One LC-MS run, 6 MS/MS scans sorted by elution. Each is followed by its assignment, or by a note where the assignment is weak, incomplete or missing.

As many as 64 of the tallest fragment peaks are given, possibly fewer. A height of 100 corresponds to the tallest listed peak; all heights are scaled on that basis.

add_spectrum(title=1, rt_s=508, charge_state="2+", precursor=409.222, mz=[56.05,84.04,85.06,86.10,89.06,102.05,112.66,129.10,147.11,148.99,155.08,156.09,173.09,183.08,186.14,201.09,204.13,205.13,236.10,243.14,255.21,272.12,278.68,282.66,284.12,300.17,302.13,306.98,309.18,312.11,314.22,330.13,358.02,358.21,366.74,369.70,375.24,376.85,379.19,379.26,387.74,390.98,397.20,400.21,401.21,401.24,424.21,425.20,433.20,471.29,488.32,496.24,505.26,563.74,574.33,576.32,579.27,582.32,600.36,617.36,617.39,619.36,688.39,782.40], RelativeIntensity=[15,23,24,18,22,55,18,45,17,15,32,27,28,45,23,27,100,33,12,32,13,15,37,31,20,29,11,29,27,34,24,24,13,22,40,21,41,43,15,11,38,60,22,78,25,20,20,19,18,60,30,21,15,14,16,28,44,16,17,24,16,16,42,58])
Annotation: 86.10 = imm(L/I), 102.05 = a1, 173.09 = a2, 183.08 = b2-H2O, 201.09 = b2, 204.13 = y2, 302.13 = a3, 330.13 = b3, 358.21 = y3-NH3, 375.24 = y3, 400.21 = prec-H2O^2, 425.20 = b4-H2O, 471.29 = y4-NH3, 488.32 = y4, 617.36 = y5, 688.39 = y6
Candidate: EAELK[Carbamyl]GK [highly likely, 90%]

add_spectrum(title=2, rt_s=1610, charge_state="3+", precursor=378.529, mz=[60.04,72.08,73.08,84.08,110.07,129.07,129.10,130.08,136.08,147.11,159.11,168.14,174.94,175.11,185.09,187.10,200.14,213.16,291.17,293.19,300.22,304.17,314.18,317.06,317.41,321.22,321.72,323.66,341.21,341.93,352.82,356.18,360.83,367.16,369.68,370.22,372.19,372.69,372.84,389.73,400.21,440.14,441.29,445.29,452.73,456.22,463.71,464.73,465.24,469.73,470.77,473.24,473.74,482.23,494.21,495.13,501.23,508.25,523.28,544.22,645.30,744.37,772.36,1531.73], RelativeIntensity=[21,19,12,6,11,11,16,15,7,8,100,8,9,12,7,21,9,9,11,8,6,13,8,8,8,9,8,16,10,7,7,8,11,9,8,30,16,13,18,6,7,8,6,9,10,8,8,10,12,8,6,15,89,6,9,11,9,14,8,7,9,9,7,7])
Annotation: 60.04 = imm(S), 72.08 = imm(V), 110.07 = imm(H), 159.11 = a2, 187.10 = b2, 304.17 = b6-H2O^2, 372.69 = y6^2, 464.73 = y8-H2O^2, 473.74 = y8^2, 508.25 = y4, 523.28 = y9^2, 645.30 = y5, 744.37 = y6
Candidate: SVTTVHGFER selected as M+1 [almost certain, 98%]

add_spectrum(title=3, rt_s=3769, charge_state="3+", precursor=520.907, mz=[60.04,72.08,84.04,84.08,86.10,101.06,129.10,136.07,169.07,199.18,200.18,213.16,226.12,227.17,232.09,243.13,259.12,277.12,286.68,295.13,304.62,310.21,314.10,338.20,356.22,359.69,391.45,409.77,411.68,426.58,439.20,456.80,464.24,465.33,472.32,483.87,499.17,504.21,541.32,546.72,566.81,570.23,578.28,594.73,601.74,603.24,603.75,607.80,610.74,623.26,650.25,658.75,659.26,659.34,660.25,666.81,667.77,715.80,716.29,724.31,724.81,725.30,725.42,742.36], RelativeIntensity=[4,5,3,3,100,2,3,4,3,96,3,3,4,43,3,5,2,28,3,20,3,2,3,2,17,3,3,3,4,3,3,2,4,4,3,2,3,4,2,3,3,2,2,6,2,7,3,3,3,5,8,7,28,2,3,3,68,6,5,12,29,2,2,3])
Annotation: no assignments
Candidate: not identified

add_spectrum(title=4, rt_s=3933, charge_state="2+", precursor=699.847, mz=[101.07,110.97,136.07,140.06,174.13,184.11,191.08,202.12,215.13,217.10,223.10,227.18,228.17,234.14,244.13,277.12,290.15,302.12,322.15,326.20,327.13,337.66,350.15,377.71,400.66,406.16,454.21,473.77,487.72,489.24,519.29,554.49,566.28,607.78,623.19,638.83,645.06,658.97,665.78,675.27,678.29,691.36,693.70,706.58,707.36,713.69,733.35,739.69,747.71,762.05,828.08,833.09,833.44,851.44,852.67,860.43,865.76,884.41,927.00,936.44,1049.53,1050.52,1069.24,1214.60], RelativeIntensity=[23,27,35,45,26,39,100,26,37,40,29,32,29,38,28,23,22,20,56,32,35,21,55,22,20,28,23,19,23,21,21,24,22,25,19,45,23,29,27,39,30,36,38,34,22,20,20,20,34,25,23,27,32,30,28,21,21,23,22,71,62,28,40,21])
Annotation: 136.07 = imm(Y), 322.15 = a2, 350.15 = b2, 691.36 = y6, 833.44 = y8, 936.44 = y9, 1049.53 = y10
Candidate: YWLCAATENSIK [more likely than not, 65%]; else something unlisted [less likely, 35%]

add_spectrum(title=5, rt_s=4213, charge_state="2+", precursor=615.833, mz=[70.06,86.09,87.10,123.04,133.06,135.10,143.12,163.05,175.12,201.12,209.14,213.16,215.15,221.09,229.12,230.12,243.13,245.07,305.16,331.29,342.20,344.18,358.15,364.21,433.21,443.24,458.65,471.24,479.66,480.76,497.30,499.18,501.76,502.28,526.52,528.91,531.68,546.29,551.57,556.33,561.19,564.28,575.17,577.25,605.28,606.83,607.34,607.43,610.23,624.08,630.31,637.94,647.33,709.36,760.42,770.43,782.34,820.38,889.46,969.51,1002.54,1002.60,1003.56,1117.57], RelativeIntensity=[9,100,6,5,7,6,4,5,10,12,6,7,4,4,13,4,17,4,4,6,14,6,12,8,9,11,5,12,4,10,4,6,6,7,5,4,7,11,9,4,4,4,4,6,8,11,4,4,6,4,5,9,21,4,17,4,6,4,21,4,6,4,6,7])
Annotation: 86.09 = imm(L/I), 87.10 = imm(L/I) isotope, 175.12 = y1, 201.12 = a2, 229.12 = b2, 342.20 = b3, 344.18 = internal-ELT, 471.24 = b4, 546.29 = y4, 606.83 = prec-H2O^2, 630.31 = y5-NH3, 647.33 = y5, 760.42 = y6, 889.46 = y7, 1002.54 = y8, 1117.57 = y9
Candidate: LDLELTVE[Methyl]ER [about even, 40%]; else LDLELTVEE[Methyl]R [about even, 40%]; else something unlisted [less likely, 20%]
Localization is not certain.

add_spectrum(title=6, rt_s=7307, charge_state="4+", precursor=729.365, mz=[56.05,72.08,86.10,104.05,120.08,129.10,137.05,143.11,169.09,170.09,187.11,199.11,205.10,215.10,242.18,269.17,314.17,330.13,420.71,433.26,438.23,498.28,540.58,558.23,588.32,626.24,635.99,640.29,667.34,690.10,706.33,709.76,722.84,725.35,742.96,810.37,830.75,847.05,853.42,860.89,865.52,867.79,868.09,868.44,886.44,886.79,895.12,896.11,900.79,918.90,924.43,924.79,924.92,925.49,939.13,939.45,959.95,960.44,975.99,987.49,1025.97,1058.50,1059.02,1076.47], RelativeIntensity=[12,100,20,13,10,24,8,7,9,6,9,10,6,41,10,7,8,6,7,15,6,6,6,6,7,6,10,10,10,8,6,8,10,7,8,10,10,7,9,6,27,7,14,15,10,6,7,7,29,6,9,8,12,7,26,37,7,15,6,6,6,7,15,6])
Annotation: 72.08 = imm(V), 86.10 = imm(L/I), 104.05 = imm(M), 120.08 = imm(F), 187.11 = a2, 199.11 = internal-PT, 215.10 = b2, 314.17 = b3, 330.13 = internal-DVD, 433.26 = y7^2, 498.28 = b9^2, 667.34 = y11^2, 722.84 = y12-H2O^2, 865.52 = y7, 900.79 = y23^3, 924.43 = b16^2, 924.92 = y15^2, 939.13 = y24^3, 959.95 = b17^2, 960.44 = y16^2, 1058.50 = y18^2
Candidate: VDVDELKPVAAEWEVEAMPTFLFLK and a potassium ion in place of a proton (+37.956 Da), position not fixed by the fragments [about even, 40%]; else something unlisted [about even, 60%]

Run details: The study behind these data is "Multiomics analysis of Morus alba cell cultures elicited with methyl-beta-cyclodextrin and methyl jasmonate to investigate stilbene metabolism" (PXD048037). Sample organism: Morus alba. Digestion enzyme: trypsin. MS/MS on 6550 iFunnel Q-TOF LC/MS, fragmentation by CID.